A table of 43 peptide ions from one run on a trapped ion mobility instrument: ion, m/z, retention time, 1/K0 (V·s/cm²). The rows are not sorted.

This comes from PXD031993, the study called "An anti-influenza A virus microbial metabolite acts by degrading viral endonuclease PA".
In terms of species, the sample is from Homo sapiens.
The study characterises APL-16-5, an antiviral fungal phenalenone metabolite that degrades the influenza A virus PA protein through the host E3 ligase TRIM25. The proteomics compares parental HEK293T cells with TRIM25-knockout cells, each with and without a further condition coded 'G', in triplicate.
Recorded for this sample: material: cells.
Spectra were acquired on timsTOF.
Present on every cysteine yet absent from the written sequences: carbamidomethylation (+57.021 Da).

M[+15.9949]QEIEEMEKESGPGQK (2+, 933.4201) RT 16.5 min; 1/K0 = 1.138
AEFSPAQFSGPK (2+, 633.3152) RT 37.3 min; 1/K0 = 0.940
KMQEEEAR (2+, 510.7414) RT 5.8 min; 1/K0 = 0.853
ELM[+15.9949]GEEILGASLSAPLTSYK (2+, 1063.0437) RT 73.0 min; 1/K0 = 1.237
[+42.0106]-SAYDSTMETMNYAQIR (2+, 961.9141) RT 39.9 min; 1/K0 = 1.132
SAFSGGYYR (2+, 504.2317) RT 21.6 min; 1/K0 = 0.857
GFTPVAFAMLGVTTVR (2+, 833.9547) RT 84.4 min; 1/K0 = 1.170
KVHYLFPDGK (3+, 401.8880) RT 21.1 min; 1/K0 = 0.782
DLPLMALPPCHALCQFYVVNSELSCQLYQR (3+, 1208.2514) RT 86.5 min; 1/K0 = 1.124
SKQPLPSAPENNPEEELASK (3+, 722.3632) RT 29.7 min; 1/K0 = 0.910
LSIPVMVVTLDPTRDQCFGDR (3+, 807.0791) RT 77.8 min; 1/K0 = 0.970
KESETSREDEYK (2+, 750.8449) RT 6.6 min; 1/K0 = 0.977
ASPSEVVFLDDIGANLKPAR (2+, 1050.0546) RT 69.2 min; 1/K0 = 1.310
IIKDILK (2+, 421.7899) RT 22.8 min; 1/K0 = 0.794
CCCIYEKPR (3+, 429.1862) RT 9.6 min; 1/K0 = 0.791
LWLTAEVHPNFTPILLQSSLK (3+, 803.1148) RT 81.6 min; 1/K0 = 0.979
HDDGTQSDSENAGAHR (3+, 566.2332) RT 5.3 min; 1/K0 = 0.836
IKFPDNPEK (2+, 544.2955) RT 20.2 min; 1/K0 = 0.892
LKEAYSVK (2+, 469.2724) RT 8.7 min; 1/K0 = 0.843
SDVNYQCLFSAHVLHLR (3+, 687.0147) RT 59.2 min; 1/K0 = 0.974
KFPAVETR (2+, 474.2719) RT 14.4 min; 1/K0 = 0.842
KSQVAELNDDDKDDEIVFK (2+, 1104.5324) RT 33.5 min; 1/K0 = 1.216
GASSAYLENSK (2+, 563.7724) RT 11.8 min; 1/K0 = 0.882
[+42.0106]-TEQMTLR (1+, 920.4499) RT 30.3 min; 1/K0 = 1.249
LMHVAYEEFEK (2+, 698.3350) RT 35.5 min; 1/K0 = 0.999
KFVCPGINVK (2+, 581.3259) RT 25.2 min; 1/K0 = 0.925
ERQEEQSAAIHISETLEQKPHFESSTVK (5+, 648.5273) RT 36.5 min; 1/K0 = 0.939
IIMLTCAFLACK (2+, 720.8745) RT 73.1 min; 1/K0 = 1.024
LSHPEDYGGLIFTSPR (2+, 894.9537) RT 49.8 min; 1/K0 = 1.117
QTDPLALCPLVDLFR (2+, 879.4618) RT 88.8 min; 1/K0 = 1.125
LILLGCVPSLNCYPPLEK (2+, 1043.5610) RT 80.4 min; 1/K0 = 1.219
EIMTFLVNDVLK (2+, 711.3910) RT 82.1 min; 1/K0 = 1.004
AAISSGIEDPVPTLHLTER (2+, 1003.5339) RT 54.5 min; 1/K0 = 1.201
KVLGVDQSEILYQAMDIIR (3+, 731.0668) RT 80.9 min; 1/K0 = 0.999
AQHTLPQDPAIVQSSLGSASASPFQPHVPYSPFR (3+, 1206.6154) RT 66.2 min; 1/K0 = 1.151
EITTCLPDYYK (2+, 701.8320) RT 43.6 min; 1/K0 = 1.005
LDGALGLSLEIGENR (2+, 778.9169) RT 65.6 min; 1/K0 = 1.049
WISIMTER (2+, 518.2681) RT 48.6 min; 1/K0 = 0.876
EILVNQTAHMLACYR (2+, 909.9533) RT 50.8 min; 1/K0 = 1.185
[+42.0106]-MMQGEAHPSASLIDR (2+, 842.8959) RT 44.4 min; 1/K0 = 1.137
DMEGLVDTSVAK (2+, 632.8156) RT 41.2 min; 1/K0 = 0.943
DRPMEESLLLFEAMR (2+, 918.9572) RT 77.4 min; 1/K0 = 1.147
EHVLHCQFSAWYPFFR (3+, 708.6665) RT 66.1 min; 1/K0 = 0.896